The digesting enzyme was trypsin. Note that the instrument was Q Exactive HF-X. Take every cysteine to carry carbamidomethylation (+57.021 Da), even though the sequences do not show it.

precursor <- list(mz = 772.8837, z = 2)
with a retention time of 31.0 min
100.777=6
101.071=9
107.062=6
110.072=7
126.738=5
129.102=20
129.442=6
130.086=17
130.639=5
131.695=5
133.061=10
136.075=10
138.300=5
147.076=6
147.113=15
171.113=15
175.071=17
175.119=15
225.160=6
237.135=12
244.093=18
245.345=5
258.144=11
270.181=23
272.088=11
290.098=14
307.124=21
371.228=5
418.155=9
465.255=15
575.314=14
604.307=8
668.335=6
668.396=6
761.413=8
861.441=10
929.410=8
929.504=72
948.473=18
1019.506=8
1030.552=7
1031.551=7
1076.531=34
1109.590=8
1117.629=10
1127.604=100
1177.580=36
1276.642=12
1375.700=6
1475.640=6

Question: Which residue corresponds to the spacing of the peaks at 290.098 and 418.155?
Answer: The difference is 128.057, which corresponds to glutamine (Q), residue mass 128.059.

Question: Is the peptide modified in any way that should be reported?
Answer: None.

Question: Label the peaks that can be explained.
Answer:
101.071	Imm-Q
147.076	a2+
171.113	int VA
175.071	b2+
175.119	y1+
244.093	int DQ
258.144	int ASV
272.088	b3-H2O+
290.098	b3+
418.155	b4+
465.255	y9++
575.314	y5+
761.413	y7+
929.504	y9+
1030.552	y10+
1031.551	y10+ M+1
1109.590	y11-H2O+
1127.604	y11+

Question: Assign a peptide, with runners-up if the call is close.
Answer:
* SSDQPTPASVAETVR (0.99)

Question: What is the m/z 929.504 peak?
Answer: The peak at m/z 929.504 is the ion y9+, which here means the last 9 residues (PASVAETVR), charge 1+.

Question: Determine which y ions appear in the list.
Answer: y1, y5, y7, y9, y10 and y11.

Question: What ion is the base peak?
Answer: The peak at m/z 1127.604 is assigned to y11+, which represents the last 11 residues (PTPASVAETVR), charge 1+.